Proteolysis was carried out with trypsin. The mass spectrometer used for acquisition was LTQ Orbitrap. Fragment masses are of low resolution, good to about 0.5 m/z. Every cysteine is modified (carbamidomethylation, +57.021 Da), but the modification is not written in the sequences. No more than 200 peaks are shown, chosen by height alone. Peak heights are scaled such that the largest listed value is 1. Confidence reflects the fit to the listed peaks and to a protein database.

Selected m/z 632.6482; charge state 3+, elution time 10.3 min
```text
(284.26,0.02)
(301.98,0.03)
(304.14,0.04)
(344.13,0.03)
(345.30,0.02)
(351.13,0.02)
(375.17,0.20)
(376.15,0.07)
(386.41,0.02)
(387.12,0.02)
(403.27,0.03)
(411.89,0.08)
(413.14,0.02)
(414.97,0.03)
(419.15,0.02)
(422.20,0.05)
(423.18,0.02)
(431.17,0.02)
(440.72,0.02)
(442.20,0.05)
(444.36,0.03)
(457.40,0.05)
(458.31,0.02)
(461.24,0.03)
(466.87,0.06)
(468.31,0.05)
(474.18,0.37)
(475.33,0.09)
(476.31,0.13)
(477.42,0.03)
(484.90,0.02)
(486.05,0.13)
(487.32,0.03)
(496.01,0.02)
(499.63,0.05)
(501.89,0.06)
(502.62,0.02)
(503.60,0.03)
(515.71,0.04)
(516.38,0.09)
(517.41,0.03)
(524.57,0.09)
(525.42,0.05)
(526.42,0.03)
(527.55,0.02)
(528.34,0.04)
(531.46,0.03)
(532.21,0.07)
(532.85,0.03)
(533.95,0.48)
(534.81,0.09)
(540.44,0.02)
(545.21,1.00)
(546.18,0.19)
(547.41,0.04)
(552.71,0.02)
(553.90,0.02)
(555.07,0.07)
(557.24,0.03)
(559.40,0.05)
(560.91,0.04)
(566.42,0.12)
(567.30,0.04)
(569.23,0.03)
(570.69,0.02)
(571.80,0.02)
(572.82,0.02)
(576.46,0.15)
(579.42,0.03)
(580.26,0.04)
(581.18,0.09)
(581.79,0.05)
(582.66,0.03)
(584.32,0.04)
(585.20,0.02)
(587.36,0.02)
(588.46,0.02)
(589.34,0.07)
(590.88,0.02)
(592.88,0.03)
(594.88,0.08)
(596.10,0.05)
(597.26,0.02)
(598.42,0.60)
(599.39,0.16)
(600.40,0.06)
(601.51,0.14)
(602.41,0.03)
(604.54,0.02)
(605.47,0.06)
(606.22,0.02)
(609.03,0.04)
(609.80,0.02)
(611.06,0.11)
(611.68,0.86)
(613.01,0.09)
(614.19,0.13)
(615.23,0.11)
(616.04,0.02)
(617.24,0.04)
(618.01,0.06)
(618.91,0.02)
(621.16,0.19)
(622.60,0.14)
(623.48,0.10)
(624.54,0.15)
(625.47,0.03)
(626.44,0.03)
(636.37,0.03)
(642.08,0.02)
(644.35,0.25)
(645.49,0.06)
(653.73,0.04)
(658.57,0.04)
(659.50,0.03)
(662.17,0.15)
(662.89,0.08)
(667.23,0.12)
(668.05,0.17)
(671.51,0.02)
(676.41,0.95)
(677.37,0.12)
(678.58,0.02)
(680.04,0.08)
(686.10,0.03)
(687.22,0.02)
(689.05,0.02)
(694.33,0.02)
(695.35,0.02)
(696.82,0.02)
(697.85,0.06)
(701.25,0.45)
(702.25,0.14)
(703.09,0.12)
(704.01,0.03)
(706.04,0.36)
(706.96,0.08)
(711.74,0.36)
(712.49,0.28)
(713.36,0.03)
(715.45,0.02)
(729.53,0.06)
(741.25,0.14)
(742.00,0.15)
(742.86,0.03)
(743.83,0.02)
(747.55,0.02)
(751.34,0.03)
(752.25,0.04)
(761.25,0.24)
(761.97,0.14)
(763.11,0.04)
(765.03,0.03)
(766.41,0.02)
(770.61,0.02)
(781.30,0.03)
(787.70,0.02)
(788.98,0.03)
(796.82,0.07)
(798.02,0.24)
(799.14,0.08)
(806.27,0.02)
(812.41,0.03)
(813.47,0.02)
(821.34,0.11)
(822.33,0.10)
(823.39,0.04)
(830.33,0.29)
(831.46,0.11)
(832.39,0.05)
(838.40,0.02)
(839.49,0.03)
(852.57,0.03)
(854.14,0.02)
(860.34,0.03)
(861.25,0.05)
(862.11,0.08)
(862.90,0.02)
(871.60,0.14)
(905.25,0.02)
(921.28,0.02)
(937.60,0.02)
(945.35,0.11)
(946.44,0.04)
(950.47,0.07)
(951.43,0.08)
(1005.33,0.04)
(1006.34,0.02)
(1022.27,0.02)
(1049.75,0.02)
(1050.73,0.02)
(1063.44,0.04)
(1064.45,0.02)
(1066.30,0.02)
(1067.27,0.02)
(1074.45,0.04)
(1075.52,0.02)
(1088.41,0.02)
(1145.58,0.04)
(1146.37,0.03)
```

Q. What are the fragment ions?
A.
b3 301.98
y2 304.14
y3 375.17
y4 474.18
y4 13C 475.33
b9^2 476.31
b5 486.05
b10^2 533.95
y5 545.21
y5 13C 546.18
b11^2 598.42
y6 644.35
y6 13C 645.49
b13-H2O^2 667.23
b13^2 676.41
y7 701.25
y7 13C 702.25
y13^2 706.04
b14^2 711.74
y14^2 741.25
b7 751.34
b15^2 761.25
y15^2 798.02
y8 830.33
y8 13C 831.46
y16^2 871.60
y9 945.35
y9 13C 946.44
b9 951.43
y10 1074.45
y10 13C 1075.52

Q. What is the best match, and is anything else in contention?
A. GPM(+15.99)LAHKAEDEGVAVAER (confident)

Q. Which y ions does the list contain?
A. y2, y3, y4, y5, y6, y7, y8, y9, y10, y13, y14, y15 and y16.